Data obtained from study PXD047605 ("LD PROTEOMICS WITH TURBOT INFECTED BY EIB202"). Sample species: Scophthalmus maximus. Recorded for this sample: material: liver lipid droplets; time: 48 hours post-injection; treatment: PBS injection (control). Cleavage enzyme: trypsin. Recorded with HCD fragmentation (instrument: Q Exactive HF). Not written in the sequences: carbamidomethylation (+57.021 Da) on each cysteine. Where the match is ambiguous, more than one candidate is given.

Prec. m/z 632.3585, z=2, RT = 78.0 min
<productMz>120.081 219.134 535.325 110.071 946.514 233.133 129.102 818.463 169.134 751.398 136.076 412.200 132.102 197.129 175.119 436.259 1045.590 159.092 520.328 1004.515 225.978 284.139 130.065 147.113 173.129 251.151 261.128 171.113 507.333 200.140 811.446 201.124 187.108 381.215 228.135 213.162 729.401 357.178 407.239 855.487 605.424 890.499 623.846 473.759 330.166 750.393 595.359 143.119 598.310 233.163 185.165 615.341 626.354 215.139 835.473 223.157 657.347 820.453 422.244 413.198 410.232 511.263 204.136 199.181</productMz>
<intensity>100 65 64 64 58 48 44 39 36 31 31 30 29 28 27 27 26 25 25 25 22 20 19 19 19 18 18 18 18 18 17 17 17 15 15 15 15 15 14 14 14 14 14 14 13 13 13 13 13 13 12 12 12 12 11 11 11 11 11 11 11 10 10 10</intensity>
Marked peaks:
  132.102 y1
  159.092 W immonium
  169.134 a2
  197.129 b2
  201.124 y2-18
  219.134 y2
  412.200 int. PWQ
  422.244 b5
  436.259 int. PPGAL
  507.333 a6
  535.325 b6
  623.846 p-17^2+
  729.401 y6
  818.463 b8
  946.514 b9
  1045.590 b10
Peptide call: VPPGALPWQVSL (firm, 99%)
Elemental formula: C61H94N14O15; Share of listed intensity explained: 35%; Cleavages seen: 7 of 11; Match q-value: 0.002; Peptide ends: one end was not made by the enzyme; Residues whose order the peaks leave open: V1-P2, P3-A5, P7-W8